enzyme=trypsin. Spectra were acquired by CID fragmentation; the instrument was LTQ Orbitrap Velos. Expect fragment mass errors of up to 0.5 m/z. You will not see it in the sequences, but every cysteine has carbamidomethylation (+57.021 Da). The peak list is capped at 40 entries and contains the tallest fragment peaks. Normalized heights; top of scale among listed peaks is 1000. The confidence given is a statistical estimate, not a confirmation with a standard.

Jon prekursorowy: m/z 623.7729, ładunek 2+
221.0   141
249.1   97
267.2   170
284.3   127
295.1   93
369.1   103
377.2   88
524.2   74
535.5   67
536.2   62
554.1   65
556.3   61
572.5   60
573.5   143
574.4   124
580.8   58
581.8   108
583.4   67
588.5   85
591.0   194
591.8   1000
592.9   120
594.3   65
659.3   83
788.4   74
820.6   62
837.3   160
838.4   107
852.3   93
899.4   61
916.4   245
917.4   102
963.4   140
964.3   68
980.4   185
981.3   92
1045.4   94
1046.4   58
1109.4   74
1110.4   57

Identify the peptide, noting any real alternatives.
- HEQEYM(+15.99)EVR(+10.01), very strong

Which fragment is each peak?
284.3	y2
852.3	y6
980.4	y7
1109.4	y8
267.2	b2
524.2	b4
963.4	b7
249.1	b2-H2O
377.2	b3-H2O
1045.4	b8-NH3
659.3	a5
964.3	b7 iso1
981.3	y7 iso1
1046.4	b8-NH3 iso1
1110.4	y8 iso1

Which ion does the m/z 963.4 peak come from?
m/z 963.4 = b7; the first 7 residues (HEQEYME), charge 1+.